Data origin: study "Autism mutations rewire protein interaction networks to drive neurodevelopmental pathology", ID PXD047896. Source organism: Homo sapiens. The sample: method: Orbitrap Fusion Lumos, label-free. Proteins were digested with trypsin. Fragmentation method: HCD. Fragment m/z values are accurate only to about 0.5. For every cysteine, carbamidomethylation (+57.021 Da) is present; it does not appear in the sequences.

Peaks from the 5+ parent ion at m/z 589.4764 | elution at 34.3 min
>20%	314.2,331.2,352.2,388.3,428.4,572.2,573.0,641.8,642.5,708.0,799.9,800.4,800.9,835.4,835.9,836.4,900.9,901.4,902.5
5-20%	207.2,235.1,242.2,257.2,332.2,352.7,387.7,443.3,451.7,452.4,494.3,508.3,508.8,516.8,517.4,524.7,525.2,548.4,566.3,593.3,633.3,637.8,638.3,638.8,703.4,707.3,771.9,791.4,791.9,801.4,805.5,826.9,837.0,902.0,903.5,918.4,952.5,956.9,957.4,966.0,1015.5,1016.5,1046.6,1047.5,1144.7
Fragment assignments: 331.2 = y2 +RR, 593.3 = y9^2, 641.8 = y10^2 +P, 799.9 = y13^2 +GQM, 835.4 = y14^2 +A, 900.9 = y15^2 +M, 566.3 = b5, 703.4 = b6 +H, 352.2 = b6^2, 387.7 = b7^2 +A, 451.7 = b9^2 +AG, 1015.5 = b10 +L, 508.3 = b10^2, 548.4 = b5-18, 314.2 = b3-18 or y2-17, 637.8 = b12^2 or y16-18^3
Candidate sequences: {"PSFSFHAAGLQMAGQMPHSHQYSDRR": "99%"}
Modified residues: none
Theoretical neutral mass: 2942.3453 Da
Precursor mass error: +0.1 ppm
Matched intensity: 28%
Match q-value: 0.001
Protein match: Dual specificity tyrosine-phosphorylation-regulated kinase 1A (DYRK1A, Q13627)
Location: 19-44
Organism: Homo sapiens
Precursor neutral mass: 2942.346 Da
Peptide ends: one end was not made by the enzyme